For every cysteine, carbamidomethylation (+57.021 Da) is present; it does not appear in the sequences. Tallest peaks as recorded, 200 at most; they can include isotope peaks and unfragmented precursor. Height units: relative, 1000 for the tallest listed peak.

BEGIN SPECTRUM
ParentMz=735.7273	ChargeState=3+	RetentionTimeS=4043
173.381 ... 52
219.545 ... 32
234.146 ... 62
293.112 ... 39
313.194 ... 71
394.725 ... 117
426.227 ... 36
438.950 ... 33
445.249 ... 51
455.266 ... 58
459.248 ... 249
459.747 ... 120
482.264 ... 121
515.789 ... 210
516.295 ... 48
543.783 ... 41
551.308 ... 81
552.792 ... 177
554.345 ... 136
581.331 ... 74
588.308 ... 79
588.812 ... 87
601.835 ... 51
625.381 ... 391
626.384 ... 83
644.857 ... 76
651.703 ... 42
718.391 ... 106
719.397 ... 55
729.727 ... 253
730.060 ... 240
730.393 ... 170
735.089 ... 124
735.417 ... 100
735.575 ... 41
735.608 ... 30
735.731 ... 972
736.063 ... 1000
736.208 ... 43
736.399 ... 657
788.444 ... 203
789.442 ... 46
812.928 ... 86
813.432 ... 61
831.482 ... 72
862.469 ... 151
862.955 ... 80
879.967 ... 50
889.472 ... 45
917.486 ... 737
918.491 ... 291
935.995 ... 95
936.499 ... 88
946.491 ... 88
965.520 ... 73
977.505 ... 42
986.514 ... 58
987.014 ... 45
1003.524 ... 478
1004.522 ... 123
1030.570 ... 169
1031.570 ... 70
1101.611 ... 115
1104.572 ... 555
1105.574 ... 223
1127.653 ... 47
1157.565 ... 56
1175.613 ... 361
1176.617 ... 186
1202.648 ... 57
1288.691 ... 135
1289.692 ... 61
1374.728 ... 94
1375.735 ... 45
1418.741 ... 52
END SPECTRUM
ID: RAAGVVAYELATGDLHVFTSK
Chance of being right: 99%
Next best: -
Mods: none
Elemental formula: C99H157N27O30
Theoretical neutral mass: 2204.1590 Da
Precursor mass error: +0.5 ppm
Bond coverage: 14 of 20
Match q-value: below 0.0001
Organism: Ferrimicrobium acidiphilum
Measured neutral mass: 2204.160 Da
Interpreted peaks:
234.146 y2
293.112 int(YE)
313.194 b7++
394.725 b8++
459.248 b9++
459.747 b9++ isotope
482.264 y4
515.789 b10++
516.295 b10++ isotope
543.783 y10-H2O++
551.308 b11++
552.792 y10++
554.345 b6
581.331 y5
588.308 y11++
588.812 y11++ isotope
601.835 b12++
625.381 b7
626.384 b7 isotope
644.857 y12++
718.391 y6
719.397 y6 isotope
729.727 prec-H2O+++
730.060 prec-H2O+++ isotope
730.393 prec-H2O+++ 2nd isotope
735.731 prec+++
736.063 prec+++ isotope
736.399 prec+++ 2nd isotope
788.444 b8
789.442 b8 isotope
812.928 b16++
813.432 b16++ isotope
831.482 y7
862.469 b17++
917.486 b9
918.491 b9 isotope
935.995 b18++
936.499 b18++ isotope
946.491 y8
977.505 b19-H2O++
986.514 b19++
987.014 b19++ isotope
1003.524 y9
1004.522 y9 isotope
1030.570 b10
1031.570 b10 isotope
1101.611 b11
1104.572 y10
1105.574 y10 isotope
1175.613 y11
1176.617 y11 isotope
1202.648 b12
1288.691 y12
1289.692 y12 isotope

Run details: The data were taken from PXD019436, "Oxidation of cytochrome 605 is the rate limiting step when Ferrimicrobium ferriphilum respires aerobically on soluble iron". In terms of species, the sample is from Ferrimicrobium acidiphilum DSM 19497. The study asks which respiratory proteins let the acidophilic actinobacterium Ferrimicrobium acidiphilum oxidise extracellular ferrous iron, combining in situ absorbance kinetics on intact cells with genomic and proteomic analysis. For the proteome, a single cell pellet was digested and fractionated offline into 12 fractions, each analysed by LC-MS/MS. Conditions of this sample: strain: DSM 19497; material: cells. Enzyme: trypsin. Spectra were acquired by HCD fragmentation; the instrument was Orbitrap Fusion.